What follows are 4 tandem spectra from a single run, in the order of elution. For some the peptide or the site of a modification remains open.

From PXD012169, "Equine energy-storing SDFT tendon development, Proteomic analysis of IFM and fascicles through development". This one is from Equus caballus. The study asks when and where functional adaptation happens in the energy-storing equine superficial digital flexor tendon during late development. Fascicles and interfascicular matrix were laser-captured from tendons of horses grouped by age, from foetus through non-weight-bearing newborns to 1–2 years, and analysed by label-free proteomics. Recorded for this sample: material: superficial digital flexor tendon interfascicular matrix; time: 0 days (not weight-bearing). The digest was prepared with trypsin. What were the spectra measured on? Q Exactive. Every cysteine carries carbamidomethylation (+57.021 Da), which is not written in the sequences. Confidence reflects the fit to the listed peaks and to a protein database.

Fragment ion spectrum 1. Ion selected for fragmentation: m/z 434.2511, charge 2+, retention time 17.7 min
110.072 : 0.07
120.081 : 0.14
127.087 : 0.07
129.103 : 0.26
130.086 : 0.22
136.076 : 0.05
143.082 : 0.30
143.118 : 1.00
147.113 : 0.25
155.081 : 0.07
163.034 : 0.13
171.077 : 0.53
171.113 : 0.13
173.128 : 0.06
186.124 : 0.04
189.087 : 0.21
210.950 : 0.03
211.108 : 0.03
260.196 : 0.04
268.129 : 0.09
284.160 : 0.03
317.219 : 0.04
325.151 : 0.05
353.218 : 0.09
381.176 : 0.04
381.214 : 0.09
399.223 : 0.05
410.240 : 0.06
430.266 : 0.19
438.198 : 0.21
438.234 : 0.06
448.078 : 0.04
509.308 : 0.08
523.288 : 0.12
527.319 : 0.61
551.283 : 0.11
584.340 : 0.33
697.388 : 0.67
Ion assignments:
  147.113 y1
  430.266 y4
  527.319 y5
  584.340 y6
  697.388 y7
  171.113 b2
  284.160 b3
  438.234 b5
  129.103 y1-H2O
  130.086 y1-NH3
  143.118 a2
  410.240 a5
  127.087 int(GP-CO)
  143.082 int(P[+15.9949]G-CO)
  155.081 int(GP)
  171.077 int(P[+15.9949]G)
  268.129 int(P[+15.9949]GP)
  381.214 int(LP[+15.9949]GP)
  551.283 int(P[+15.9949]GPIGP[+15.9949])
Hits:
1. GLP[+15.9949]GPIGP[+15.9949]K [moderate, 65%]
2. GLP[+15.9949]GP[+15.9949]IGPK [very weak, 10%]
3. something else [very weak, 25%]
Too few site-determining ions to place the modification firmly.

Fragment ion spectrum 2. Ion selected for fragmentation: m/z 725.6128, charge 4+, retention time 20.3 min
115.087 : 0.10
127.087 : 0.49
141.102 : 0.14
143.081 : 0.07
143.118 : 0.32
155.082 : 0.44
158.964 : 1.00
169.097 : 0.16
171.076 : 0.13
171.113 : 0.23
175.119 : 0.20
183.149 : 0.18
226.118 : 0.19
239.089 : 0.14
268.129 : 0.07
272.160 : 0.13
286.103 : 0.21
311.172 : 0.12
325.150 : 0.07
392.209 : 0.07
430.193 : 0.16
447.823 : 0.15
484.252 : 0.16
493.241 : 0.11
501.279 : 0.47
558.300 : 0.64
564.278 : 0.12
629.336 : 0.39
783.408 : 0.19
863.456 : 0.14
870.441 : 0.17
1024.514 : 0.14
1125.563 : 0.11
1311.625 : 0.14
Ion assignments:
  175.119 y1
  501.279 y5
  558.300 y6
  629.336 y7
  783.408 y9
  392.209 y9 2+
  870.441 y10
  484.252 y11 2+
  1024.514 y12
  1125.563 y13
  1311.625 y15
  171.113 b2
  272.160 b3
  863.456 b10
  311.172 b4-H2O
  143.118 a2
  127.087 int(GP-CO)
  141.102 int(PA-CO)
  143.081 int(P[+15.9949]G-CO)
  155.082 int(GP)
  169.097 int(PA)
  171.076 int(P[+15.9949]G)
  226.118 int(GPA)
  268.129 int(GPP[+15.9949])
  286.103 int(P[+15.9949]GD)
  325.150 int(GPP[+15.9949]G)
  430.193 int(DKGE)
Hits:
1. GLTGPIGPP[+15.9949]GP[+15.9949]AGAP[+15.9949]GDKGETGPSGPAGPTGAR [very weak, 15%]
2. GLTGPIGP[+15.9949]P[+15.9949]GPAGAP[+15.9949]GDKGETGPSGPAGPTGAR [very weak, 10%]
3. GLTGP[+15.9949]IGPP[+15.9949]GPAGAP[+15.9949]GDKGETGPSGPAGPTGAR [very weak, 10%]
4. something else [moderate, 65%]
Too few site-determining ions to place the modification firmly.

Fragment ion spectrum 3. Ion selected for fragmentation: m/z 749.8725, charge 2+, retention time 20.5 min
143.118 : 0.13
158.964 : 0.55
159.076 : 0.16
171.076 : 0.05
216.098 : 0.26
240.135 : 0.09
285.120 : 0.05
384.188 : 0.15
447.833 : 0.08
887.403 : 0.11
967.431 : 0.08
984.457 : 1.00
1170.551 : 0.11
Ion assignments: nothing assigned
Hits: no confident match

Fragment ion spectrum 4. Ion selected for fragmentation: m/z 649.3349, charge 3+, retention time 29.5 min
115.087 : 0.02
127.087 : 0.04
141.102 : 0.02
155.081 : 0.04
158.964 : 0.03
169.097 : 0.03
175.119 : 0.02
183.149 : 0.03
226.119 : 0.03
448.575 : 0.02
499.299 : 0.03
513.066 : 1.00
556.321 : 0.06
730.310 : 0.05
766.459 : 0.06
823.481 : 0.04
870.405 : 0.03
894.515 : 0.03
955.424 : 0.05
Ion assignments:
  175.119 y1
  499.299 y5
  556.321 y6
  766.459 y8
  823.481 y9
  894.515 y10
  730.310 b8
  955.424 b11
  226.119 int(AGP)
Hits:
1. SGDRGEAGPAGPAGPIGPVGAR [strong, 90%]